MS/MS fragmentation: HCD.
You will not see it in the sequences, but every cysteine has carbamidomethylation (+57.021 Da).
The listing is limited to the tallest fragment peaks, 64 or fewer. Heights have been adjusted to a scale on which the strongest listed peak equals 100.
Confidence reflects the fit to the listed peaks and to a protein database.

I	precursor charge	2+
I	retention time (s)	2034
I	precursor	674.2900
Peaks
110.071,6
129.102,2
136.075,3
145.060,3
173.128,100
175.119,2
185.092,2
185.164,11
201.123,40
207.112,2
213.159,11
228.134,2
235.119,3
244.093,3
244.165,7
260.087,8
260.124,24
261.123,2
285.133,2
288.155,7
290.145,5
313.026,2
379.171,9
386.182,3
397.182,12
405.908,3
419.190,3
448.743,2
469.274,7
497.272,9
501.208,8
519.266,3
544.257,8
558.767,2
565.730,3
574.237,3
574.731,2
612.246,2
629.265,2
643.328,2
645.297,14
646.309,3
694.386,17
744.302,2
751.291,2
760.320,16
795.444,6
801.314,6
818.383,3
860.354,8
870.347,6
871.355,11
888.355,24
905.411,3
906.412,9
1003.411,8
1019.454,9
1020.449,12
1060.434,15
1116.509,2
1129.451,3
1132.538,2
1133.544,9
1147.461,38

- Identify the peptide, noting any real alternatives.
  SLSGDQDTFHPSG (prob. 99%)

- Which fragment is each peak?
  y3 260.124, y4 397.182, y6 645.297, y7 760.320, y9 1003.411, y10 1060.434, y11 1147.461, y11^2 574.237, b2 201.123, b3 288.155, y2-18 145.060, y4-18 379.171, y8-17 871.355, y11-18 1129.451, a2 173.128, internal PS 185.092, internal HP 235.119, internal DQ 244.093, internal SGD 260.087, internal FH 285.133, internal TFH 386.182, internal DTFH 501.208, immonium H 110.071